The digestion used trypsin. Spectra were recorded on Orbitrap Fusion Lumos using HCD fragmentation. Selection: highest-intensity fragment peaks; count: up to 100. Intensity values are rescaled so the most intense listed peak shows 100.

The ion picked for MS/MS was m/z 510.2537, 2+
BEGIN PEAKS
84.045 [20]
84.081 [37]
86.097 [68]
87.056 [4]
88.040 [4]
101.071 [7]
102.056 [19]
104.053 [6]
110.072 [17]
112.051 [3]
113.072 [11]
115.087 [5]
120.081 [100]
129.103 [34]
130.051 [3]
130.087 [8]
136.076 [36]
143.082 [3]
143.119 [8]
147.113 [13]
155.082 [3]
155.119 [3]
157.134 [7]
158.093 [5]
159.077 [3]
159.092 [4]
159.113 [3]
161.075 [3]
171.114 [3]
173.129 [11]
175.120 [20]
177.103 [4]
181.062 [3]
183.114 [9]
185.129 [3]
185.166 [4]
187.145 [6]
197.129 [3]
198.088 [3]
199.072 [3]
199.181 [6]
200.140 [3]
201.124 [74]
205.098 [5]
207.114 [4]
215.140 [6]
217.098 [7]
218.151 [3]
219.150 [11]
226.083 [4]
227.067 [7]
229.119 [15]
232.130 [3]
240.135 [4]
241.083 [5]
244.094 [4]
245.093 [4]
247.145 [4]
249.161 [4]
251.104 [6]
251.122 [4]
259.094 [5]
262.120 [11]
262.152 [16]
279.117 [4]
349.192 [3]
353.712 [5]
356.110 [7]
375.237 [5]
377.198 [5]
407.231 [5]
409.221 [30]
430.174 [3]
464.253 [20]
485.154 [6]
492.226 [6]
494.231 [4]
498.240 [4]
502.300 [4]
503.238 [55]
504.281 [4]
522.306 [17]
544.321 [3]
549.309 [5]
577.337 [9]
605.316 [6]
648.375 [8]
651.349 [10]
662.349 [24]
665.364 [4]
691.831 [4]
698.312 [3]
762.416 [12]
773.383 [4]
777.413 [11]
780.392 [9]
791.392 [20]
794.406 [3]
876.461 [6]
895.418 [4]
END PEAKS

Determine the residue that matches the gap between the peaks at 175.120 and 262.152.
The interval measures 87.032 and matches serine (S), residue mass 87.032.

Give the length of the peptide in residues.
The peptide has 9 residues.

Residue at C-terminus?
Arginine, R.

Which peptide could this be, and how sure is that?
  DLEGTELSR	99%

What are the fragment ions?
84.045 → imm. E-H2O
86.097 → imm. L/I
88.040 → a1
102.056 → imm. E
158.093 → y1-NH3
175.120 → y1
201.124 → a2
229.119 → b2
262.152 → y2
375.237 → y3
504.281 → y4
662.349 → y6
773.383 → y7-H2O
791.392 → y7

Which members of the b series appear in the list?
b2.

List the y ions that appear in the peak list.
y1, y2, y3, y4, y6 and y7.

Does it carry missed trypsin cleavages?
It has none.

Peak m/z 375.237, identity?
Peak m/z 375.237 -> y3: the last 3 residues (LSR), charge 1+.